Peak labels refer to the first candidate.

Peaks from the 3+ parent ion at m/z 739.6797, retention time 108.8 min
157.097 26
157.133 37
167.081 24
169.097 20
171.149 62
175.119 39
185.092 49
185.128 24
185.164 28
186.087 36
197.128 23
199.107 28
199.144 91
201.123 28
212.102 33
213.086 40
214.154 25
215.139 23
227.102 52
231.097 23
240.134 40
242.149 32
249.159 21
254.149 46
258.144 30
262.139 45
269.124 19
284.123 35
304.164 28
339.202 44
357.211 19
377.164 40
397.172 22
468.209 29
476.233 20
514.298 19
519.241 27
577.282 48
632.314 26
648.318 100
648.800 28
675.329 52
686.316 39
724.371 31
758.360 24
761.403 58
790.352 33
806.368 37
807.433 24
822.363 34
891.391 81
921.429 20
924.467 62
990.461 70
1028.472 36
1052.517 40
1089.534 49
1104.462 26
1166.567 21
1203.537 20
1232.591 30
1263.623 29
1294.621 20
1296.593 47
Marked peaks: 254.149 b3-H2O; 262.139 y2; 269.124 int. PNG; 377.164 y3; 476.233 y4; 577.282 y5; 632.314 y12^2; 648.318 y6; 686.316 b7-H2O; 761.403 y7; 924.467 y8; 1052.517 y10; 1166.567 y11; 1263.623 y12
Suggested sequence: GTITEMAYSPNGAYLATVDDK
Probability: 90%
Runners-up: none found
Cleavages seen: 10 of 20
Protein: WD repeat domain 1 (WDR1, A0A671UEA4)
Taxon: Sparus aurata
Observed mass: 2216.017 Da
Residues whose order the peaks leave open: G1-S9, G12-A13, D20-K21

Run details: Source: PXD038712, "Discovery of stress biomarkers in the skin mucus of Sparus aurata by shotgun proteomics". Taxonomy: Sparus aurata. Sample conditions: material: skin mucus; treatment: hypoxia. Protein digestion was performed with trypsin. Spectra from Q Exactive.